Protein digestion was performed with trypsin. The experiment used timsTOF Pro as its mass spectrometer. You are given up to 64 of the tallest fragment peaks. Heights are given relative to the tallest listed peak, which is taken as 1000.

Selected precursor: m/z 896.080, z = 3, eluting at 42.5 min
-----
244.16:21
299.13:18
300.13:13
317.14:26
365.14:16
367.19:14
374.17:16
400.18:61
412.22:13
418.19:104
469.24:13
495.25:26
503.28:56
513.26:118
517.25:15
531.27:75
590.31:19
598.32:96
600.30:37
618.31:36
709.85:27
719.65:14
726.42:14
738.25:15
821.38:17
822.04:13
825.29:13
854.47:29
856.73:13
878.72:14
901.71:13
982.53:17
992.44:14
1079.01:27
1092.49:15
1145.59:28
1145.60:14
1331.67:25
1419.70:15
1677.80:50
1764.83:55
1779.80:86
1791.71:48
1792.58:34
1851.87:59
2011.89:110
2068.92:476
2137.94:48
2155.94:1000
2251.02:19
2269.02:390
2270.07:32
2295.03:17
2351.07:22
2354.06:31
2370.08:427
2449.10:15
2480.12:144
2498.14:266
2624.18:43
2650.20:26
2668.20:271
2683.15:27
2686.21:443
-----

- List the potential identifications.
  TSQTLSGC[Carbamidomethyl]SSC[Carbamidomethyl]VSWYQQKPGEAPK
Confidence in the match: 99%

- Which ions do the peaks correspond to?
  244.16 is y2, 598.32 is y6, 854.47 is y8, 982.53 is y9, 1145.60 is y10, 1331.67 is y11, 709.85 is y12^2, 1677.80 is y14, 1764.83 is y15, 1851.87 is y16, 2011.89 is y17, 2068.92 is y18, 2155.94 is y19, 2269.02 is y20, 2370.08 is y21, 2498.14 is y22, 317.14 is b3, 418.19 is b4, 531.27 is b5, 618.31 is b6, 2137.94 is y19-H2O, 2251.02 is y20-H2O, 2480.12 is y22-H2O, 299.13 is b3-H2O, 400.18 is b4-H2O, 513.26 is b5-H2O, 600.30 is b6-H2O, 503.28 is a5, 590.31 is a6, 2686.21 is prec, 412.22 is internal KPGE